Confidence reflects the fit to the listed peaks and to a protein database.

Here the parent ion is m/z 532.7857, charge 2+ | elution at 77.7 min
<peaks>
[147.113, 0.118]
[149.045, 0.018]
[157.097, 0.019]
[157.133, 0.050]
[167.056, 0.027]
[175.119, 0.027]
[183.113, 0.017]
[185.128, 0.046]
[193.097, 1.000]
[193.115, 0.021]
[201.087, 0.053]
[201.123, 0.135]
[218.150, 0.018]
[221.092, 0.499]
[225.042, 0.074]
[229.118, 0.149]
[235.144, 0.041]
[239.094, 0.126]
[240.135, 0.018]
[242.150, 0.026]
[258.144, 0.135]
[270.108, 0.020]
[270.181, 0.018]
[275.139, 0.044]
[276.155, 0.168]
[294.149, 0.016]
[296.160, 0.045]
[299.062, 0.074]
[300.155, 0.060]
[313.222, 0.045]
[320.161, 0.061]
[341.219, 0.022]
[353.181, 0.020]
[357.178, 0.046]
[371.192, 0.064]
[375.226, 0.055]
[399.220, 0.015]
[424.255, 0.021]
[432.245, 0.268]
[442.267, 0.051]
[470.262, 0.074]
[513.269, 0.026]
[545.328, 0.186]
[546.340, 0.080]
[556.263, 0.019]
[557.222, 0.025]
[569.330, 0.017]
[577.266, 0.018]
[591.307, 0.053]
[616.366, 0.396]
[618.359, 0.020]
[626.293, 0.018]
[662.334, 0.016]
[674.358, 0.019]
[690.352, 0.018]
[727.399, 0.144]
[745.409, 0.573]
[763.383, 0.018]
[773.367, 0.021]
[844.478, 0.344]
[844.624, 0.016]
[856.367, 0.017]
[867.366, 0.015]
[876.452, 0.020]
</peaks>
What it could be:
  GYVEALGVEK [high, 99%]
Mods: none; Elemental formula: C48H77N11O16; Theoretical neutral mass: 1063.5550 Da; Intensity explained: 78%; Bond coverage: 8 of 9; Neutral mass: 1063.557 Da; Residues whose order the peaks leave open: G1-Y2
Labelled peaks: 147.113 [y1]; 276.155 [y2]; 375.226 [y3]; 432.245 [y4]; 545.328 [y5]; 616.366 [y6]; 745.409 [y7]; 844.478 [y8]; 221.092 [b2]; 320.161 [b3]; 690.352 [b7]; 258.144 [y2-H2O]; 727.399 [y7-H2O]; 193.097 [a2]; 157.097 [int. GV]; 157.133 [int. AL-CO]; 185.128 [int. AL]; 201.087 [int. EA]; 201.123 [int. VE-CO]; 229.118 [int. VE]; 242.150 [int. ALG]; 270.181 [int. LGV]; 300.155 [int. VEA]; 341.219 [int. ALGV]; 371.192 [int. EALG]

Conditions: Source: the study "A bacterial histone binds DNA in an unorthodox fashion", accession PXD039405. Sample conditions: organism: Bdellovibrio bacteriovorus; material: cells; extract: whole cell extract; method: Q Exactive, HCD, 120 min gradient. The proteins had been digested by trypsin. Fragmentation = HCD.